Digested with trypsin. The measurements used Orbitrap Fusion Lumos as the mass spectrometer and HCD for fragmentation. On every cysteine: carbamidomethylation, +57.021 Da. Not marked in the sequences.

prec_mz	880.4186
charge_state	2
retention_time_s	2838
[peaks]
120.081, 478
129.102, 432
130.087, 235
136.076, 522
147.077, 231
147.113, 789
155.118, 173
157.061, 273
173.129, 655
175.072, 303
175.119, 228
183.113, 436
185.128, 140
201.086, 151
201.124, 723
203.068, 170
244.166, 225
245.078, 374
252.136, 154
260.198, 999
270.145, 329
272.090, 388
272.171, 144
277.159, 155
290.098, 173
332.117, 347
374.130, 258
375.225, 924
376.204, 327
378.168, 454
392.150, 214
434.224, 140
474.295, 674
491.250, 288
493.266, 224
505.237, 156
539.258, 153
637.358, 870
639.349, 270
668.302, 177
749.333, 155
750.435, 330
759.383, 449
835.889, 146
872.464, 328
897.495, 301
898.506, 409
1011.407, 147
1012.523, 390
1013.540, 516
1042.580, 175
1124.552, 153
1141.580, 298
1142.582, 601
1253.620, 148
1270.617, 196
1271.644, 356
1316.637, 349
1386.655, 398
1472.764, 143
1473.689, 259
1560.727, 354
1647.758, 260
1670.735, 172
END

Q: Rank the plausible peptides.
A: LSSSDEEDFLYVDIK [0.99]

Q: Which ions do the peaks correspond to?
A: 120.081 immonium F, 129.102 y1-H2O, 130.087 y1-NH3, 136.076 immonium Y, 147.077 int SS-CO, 147.113 y1, 157.061 int SS-H2O, 173.129 a2, 175.072 int SS, 183.113 b2-H2O, 201.124 b2, 203.068 int SD, 245.078 int DE, 260.198 y2, 270.145 b3-H2O, 272.090 int SSD-H2O, 290.098 int SSD, 375.225 y3, 378.168 int YVD, 474.295 y4, 491.250 int LYVD, 637.358 y5, 750.435 y6, 1012.523 y8, 1124.552 y9-NH3, 1141.580 y9, 1270.617 y10

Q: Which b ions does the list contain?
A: b2.

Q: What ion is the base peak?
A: Identity of m/z 260.198: y2 - the last 2 residues (IK), charge 1+.

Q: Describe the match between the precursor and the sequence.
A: The mass error is +1.5 ppm, as the calculated m/z is 880.4173.